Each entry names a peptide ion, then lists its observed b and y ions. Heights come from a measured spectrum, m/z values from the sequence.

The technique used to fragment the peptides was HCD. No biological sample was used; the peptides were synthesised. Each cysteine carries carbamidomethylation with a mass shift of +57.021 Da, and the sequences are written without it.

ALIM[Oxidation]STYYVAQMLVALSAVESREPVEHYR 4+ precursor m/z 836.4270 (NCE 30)
175.119 (43) y1
185.128 (39) b2
298.213 (24) b3
445.248 (22) b4
475.241 (13) y3
586.794 (14) y9++
633.328 (13) b6
700.849 (19) y11++
736.368 (27) y12++
779.884 (77) y13++
796.391 (13) b7
800.405 (20) y6
871.945 (79) y15++
921.479 (100) y16++
978.021 (55) y17++
1043.541 (42) y18++
1058.523 (23) b9
1107.570 (20) y19++
1143.089 (25) y20++
1257.618 (13) b11

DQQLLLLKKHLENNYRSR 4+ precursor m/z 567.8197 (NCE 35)
175.119 (9) y1
244.093 (73) b2
262.151 (5) y2
291.161 (2) y4++
348.183 (4) y5++
372.151 (27) b3
396.867 (24) y9+++
405.204 (16) y6++
418.252 (1) y3
439.565 (7) y10+++
469.726 (14) y7++
482.264 (25) y11+++
485.235 (8) b4
519.958 (37) y12+++
526.268 (40) y8++
557.653 (59) y13+++
594.797 (100) y9++
595.348 (55) y14+++
598.320 (2) b5
633.043 (53) y15+++
658.845 (79) y10++
675.729 (16) y16+++
695.358 (2) y5
722.892 (59) y11++
779.434 (52) y12++
809.401 (3) y6
835.976 (36) y13++
892.518 (23) y14++
938.444 (2) y7
949.060 (3) y15++
1051.528 (2) y8

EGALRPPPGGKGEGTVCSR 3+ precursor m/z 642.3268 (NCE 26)
175.119 (12) y1
187.071 (11) b2
258.108 (10) b3
361.203 (12) b7++
422.182 (10) y3
497.243 (17) y9++
521.250 (20) y4
525.753 (14) y10++
527.294 (83) b5
530.799 (18) b11++
559.309 (24) b12++
622.298 (14) y5
623.831 (48) b13++
624.346 (42) b6
651.317 (16) y13++
679.319 (56) y6
699.843 (57) y14++
777.894 (13) y15++
808.362 (14) y7
834.436 (15) y16++
865.383 (100) y8
898.465 (14) y18++
932.495 (26) b10

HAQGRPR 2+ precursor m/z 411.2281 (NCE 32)
175.119 (73) y1
209.103 (100) b2
272.172 (30) y2
342.699 (28) y6++
485.294 (10) y4
613.353 (69) y5
684.390 (65) y6

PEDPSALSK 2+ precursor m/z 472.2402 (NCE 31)
147.113 (43) y1
227.103 (46) b2
234.145 (28) y2
342.130 (57) b3
347.229 (11) y3
505.298 (5) y5
597.251 (14) b6
602.351 (100) y6
710.336 (7) b7
717.378 (70) y7
797.368 (6) b8
846.420 (57) y8

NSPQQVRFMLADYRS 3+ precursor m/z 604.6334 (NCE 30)
106.050 (3) y1
202.082 (18) b2
262.151 (1) y2
299.135 (2) b3
306.143 (1) y5++
425.214 (52) y3
479.249 (1) b8++
540.241 (4) y4
579.790 (8) y9++
611.278 (10) y5
629.324 (10) y10++
693.353 (24) y11++
694.343 (8) b12++
724.362 (8) y6
757.383 (24) y12++
805.909 (100) y13++
849.425 (3) y14++
1002.471 (2) y8

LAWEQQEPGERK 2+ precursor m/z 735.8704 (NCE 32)
147.113 (3) y1
185.128 (9) b2
303.214 (11) y2
371.208 (13) b3
486.249 (5) y8++
489.278 (6) y4
500.250 (12) b4
550.770 (11) y9++
586.331 (100) y5
628.309 (4) b5
643.810 (32) y10++
679.328 (15) y11++
715.373 (31) y6
756.367 (4) b6
843.432 (39) y7
885.410 (4) b7
971.490 (49) y8
1100.533 (42) y9
1286.612 (14) y10
1357.650 (1) y11

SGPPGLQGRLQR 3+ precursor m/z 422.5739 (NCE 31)
145.061 (3) b2
175.119 (4) y1
242.114 (1) b3
303.178 (1) y2
315.196 (1) y5++
339.166 (1) b4
379.225 (1) y6++
396.188 (1) b5
416.262 (1) y3
435.767 (1) y7++
464.278 (11) y8++
512.804 (100) y9++
561.331 (12) y10++
589.841 (2) y11++
629.384 (1) y5
757.443 (1) y6
927.548 (1) y8
1024.601 (1) y9

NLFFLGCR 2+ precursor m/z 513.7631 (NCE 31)
175.119 (7) y1
228.134 (25) b2
335.150 (1) y2
375.203 (23) b3
392.171 (23) y3
400.200 (1) y6++
505.255 (33) y4
652.324 (63) y5
799.392 (100) y6
912.476 (2) y7